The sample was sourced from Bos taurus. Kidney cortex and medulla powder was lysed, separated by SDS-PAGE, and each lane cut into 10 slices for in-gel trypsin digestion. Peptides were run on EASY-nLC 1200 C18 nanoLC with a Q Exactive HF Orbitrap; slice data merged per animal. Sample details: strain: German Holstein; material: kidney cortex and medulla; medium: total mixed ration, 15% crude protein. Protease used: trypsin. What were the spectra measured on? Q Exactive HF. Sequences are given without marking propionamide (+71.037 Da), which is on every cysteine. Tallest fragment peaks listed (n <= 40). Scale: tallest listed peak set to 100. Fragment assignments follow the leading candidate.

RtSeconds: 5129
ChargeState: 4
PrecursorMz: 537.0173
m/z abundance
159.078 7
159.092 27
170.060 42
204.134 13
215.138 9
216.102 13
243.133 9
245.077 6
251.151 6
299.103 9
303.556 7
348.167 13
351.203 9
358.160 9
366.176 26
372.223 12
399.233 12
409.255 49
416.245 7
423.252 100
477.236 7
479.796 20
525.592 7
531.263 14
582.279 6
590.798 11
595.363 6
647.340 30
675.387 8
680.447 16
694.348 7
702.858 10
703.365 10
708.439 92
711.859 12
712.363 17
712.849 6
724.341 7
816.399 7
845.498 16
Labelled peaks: 372.223 y3+, 647.340 y5+, 243.133 b2+, 358.160 b3+, 582.279 b5-H2O+, 215.138 a2+
Candidate: ELDELVSAVEEHFFQPQK
P(correct): 60%
Alternatives: something else (40%)
Observed mass: 2144.040 Da